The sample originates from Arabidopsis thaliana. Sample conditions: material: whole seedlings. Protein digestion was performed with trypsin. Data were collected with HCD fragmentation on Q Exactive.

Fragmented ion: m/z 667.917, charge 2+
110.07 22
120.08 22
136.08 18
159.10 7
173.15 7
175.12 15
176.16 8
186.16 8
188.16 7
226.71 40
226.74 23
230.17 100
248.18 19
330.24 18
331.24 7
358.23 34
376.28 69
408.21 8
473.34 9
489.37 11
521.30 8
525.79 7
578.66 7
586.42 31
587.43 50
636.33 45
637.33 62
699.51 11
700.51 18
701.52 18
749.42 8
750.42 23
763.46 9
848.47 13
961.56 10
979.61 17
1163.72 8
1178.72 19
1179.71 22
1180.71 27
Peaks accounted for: 376.28 y1 +K[+229.1629] | 489.37 y2 +I | 586.42 y3 +P | 699.51 y4 +L | 358.23 b1 +[+229.1629]-Q | 521.30 b2 +Y | 636.33 b3 +D | 749.42 b4 +L | 330.24 a1 | 136.08 imm. Y | 230.17 tag ion | 331.24 a1 isotope
Best hit: [+229.1629]-QYDLPIK[+229.1629] (prob. 0.99)
Molecular formula: C57[13C]8H105N11[15N]2O16
Intensity explained: 42%
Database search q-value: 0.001